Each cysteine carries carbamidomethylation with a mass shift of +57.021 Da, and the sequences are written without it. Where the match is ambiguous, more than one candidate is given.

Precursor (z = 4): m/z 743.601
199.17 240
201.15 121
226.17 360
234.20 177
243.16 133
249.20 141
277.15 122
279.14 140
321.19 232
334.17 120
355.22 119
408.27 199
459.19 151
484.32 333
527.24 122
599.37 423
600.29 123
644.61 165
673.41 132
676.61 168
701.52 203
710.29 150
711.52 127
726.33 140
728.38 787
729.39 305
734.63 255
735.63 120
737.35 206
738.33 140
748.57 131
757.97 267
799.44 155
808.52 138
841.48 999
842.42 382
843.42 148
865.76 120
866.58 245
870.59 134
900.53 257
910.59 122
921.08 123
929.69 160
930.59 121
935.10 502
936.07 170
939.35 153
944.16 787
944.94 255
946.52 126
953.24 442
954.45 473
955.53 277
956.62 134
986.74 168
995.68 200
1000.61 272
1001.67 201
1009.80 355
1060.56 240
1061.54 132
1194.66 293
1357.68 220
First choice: KTASAYDYGYSHGLTDSSLLLEDYSSK (near certain, 99%)
Share of listed intensity explained: 49%
Bond coverage: 14 of 26
Protein match: Myomesin-1 (Myom1, Q62234)
Position in protein: 96-122
Taxon: Mus musculus
Annotation:
ion	m/z
y2	234.20
y3	321.19
y4	484.32
y5	599.37
y6	728.38
y7	841.48
y8	954.45
b5	459.19
b7	737.35
b8	900.53
b13++	701.52
b14++	757.97
b15++	808.52
b18++	953.24
b19++	1009.80
b15-H2O++	799.44
b18-H2O++	944.16
b19-H2O++	1000.61
y5 iso1	600.29
y7 iso1	842.42
y8 iso1	955.53

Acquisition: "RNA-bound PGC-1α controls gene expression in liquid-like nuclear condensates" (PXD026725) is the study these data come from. Biological source: Mus musculus. Cleavage enzyme: trypsin. Low-resolution MS/MS; allow 0.5 m/z on fragment masses.